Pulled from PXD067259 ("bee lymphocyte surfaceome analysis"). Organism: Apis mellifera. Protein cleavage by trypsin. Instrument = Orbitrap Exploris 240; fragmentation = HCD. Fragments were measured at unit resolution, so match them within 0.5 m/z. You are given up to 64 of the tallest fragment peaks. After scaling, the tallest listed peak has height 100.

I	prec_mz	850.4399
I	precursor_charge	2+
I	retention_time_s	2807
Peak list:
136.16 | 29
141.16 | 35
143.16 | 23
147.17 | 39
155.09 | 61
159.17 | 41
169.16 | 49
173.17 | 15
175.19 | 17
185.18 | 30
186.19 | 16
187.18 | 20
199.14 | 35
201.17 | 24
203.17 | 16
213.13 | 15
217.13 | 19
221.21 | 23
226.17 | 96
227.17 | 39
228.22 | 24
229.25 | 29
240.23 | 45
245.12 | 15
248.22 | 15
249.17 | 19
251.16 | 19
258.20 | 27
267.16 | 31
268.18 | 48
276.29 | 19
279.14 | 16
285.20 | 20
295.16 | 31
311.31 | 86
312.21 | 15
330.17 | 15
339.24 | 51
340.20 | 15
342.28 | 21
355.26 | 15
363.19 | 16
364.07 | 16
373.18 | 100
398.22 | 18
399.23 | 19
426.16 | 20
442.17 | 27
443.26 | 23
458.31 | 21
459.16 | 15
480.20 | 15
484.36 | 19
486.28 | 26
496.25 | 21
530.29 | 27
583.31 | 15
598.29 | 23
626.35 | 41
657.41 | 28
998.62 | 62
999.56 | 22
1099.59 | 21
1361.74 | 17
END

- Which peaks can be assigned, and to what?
  a2 141.16
y1 147.17
b2 169.16
b3 226.17
y2-H2O 258.20
y2 276.29
b4 339.24
y3-H2O 355.26
y3 373.18
a5 458.31
b5 or y4 486.28
b6-H2O or y5-NH3 583.31
y6 657.41
y9 998.62
y9 M+1 999.56
y10 1099.59
y12 1361.74

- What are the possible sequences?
  - APGIFDTPMLGNLPEK: 99%